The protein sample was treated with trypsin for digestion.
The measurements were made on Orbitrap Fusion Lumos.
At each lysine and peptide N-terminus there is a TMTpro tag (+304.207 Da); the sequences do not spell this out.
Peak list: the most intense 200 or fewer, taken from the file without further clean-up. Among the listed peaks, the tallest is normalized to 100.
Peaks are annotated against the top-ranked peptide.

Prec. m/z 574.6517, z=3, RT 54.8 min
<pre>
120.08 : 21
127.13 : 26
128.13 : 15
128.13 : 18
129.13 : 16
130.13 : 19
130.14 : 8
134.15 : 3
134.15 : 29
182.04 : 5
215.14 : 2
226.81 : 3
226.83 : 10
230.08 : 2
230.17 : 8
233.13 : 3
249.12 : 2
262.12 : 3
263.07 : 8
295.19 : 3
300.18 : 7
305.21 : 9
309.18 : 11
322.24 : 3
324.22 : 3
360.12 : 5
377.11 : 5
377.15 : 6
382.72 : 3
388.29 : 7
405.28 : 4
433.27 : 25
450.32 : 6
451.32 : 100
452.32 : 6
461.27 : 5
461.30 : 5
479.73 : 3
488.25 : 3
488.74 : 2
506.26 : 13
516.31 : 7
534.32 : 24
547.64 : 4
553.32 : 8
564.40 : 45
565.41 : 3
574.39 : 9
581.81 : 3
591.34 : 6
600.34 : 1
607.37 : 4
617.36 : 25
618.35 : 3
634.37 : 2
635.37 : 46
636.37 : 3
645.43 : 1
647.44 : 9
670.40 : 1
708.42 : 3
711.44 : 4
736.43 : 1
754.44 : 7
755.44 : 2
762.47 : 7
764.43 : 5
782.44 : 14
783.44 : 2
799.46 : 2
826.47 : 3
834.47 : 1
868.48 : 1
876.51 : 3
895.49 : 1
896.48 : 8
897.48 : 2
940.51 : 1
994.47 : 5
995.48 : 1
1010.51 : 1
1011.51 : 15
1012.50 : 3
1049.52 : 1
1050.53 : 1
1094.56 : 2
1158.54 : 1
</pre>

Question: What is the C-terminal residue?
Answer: Lysine, symbol K.

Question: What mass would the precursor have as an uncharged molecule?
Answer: The m/z less the proton mass (1.00728), all multiplied by 3, is 1720.933 Da.

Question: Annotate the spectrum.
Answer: y1 451.32, b3 635.37, y2 564.40, reporter 134.15, reporter 127.13, b3-H2O 617.36, b1 433.27, b2 534.32, imm(F) 120.08, reporter 130.13, reporter 128.13, reporter 129.13, b6 1011.51, reporter 128.13, b4 782.44, y3-CH4SO 647.44, intact tag 305.21, precursor-CH4SO(3+) 553.32, int DM[Oxidation] 263.07, reporter 130.14, b5 896.48, b2-H2O 516.31, a4 754.44, y4-CH4SO 762.47, y1 isotope 452.32, int FND 377.15, b4-H2O 764.43, b6-NH3 994.47, int NDM[Oxidation] 377.11, a3 607.37, y3 711.44, a1 405.28, b3 isotope 636.37, y4 826.47, y2 isotope 565.41, y5-CH4SO 876.51, b6 isotope 1012.50, reporter 134.15, int FN 262.12, int ND 230.08, int TF 249.12, a4 isotope 755.44, b5 isotope 897.48, b4 isotope 783.44, b7 1158.54, a5 868.48, y5 940.51, b6-NH3 isotope 995.48

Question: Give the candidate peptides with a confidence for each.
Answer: QTTFNDM[Oxidation]IK
Probability: 99%